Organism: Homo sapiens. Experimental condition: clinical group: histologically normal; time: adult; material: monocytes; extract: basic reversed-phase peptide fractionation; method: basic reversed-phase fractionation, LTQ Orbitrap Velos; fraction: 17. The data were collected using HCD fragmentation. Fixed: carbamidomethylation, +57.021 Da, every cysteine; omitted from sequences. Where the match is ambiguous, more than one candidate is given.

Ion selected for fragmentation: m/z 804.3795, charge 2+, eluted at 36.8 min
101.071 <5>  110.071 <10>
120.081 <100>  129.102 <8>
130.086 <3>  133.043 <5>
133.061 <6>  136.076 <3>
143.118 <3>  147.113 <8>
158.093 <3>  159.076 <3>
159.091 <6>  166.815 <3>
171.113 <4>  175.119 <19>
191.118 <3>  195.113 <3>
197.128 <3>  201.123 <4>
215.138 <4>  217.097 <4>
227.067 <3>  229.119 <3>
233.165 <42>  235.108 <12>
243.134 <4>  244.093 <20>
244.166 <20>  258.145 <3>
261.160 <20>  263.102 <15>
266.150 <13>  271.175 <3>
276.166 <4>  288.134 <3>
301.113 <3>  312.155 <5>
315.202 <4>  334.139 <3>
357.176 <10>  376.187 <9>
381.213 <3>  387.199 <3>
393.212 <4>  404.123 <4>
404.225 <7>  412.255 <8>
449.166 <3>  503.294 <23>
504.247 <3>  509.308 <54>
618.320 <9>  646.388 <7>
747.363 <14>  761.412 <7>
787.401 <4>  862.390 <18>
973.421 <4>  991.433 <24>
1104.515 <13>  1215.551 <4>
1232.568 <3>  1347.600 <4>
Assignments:
mz,ion
175.12,y1
276.17,y2
404.23,y3
503.29,y4
618.32,y5
747.36,y6
862.39,y7
991.43,y8
1104.52,y9
1232.57,y10
1347.60,y11
261.16,b2
376.19,b3
504.25,b4
158.09,y1-NH3
387.20,y3-NH3
1215.55,y10-NH3
973.42,b8-NH3
233.17,a2
201.12,internal-LD-CO
215.14,internal-LE-CO
229.12,internal-LD
243.13,internal-LE
244.09,internal-DQ
357.18,internal-LDQ
101.07,immonium Q
120.08,immonium F
Suggested sequence: FLDQLEDEDVQTR
Estimated probability: 0.99
Modifications: none
Formula: C68H106N18O27
Matched intensity: 59%
Bonds covered: 11 of 12
Species: Homo sapiens
Order taken from the database: F1-L2